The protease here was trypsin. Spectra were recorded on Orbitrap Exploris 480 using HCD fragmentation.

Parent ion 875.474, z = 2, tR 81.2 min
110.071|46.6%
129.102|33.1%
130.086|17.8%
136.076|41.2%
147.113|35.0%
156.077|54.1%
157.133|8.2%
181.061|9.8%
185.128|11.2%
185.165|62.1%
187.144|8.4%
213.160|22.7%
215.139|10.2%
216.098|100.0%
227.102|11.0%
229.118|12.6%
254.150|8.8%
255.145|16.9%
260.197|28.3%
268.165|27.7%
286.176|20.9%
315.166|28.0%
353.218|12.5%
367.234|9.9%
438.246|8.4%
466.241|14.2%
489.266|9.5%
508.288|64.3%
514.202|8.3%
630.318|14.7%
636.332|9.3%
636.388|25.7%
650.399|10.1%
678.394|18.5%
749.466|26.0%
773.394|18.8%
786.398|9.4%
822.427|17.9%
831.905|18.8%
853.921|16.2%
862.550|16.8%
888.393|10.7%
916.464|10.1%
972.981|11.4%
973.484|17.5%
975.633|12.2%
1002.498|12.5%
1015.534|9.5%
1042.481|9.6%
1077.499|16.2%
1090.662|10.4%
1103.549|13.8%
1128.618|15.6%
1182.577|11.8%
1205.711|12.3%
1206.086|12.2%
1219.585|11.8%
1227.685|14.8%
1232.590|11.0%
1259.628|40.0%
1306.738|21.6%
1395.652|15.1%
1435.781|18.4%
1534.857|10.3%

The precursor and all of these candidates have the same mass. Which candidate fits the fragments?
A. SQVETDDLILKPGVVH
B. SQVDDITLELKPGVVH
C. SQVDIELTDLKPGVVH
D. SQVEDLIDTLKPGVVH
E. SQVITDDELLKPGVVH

A: SQVETDDLILKPGVVH.

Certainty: 0.99
Identified fragments: 110.071 (H immonium), 156.077 (y1), 216.098 (b2), 254.150 (internal PGV), 255.145 (y2), 315.166 (b3), 353.218 (internal PGVV), 508.288 (y5), 636.388 (y6), 749.466 (y7), 862.550 (y8), 888.393 (b8), 975.633 (y9), 1090.662 (y10), 1306.738 (y12), 1435.781 (y13), 1534.857 (y14)